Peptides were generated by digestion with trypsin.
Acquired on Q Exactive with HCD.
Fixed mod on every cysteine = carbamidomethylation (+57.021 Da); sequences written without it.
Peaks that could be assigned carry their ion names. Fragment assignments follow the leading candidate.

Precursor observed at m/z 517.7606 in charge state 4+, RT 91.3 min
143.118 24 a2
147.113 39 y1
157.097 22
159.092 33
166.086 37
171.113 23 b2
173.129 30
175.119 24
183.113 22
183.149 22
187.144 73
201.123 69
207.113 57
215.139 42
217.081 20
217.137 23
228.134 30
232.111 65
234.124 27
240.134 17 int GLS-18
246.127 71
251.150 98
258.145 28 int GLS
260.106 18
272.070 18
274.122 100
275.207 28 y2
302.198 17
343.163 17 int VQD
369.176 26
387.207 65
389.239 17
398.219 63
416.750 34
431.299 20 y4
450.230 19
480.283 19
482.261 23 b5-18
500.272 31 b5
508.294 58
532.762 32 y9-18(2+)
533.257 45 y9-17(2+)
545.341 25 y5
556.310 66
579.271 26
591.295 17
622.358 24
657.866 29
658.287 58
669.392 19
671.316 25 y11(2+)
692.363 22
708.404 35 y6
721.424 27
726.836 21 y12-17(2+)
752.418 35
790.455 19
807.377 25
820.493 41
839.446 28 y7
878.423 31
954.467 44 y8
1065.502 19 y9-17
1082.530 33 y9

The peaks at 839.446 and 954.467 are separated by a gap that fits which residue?
A gap of 115.021 fits aspartate (D), residue mass 115.027.

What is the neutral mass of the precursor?
2067.013 Da [(m/z − 1.00728) × 4].

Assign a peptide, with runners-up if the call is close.
LGLSEVQCVQDMYNGVKK
Posterior probability: 0.99

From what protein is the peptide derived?
Three-domain arginine kinase (I0FXI8), residues 353 to 370 (shared; other genes: 4).

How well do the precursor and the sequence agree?
The m/z calculates to 517.7605, so the error is +0.2 ppm.

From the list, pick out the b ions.
b2 and b5.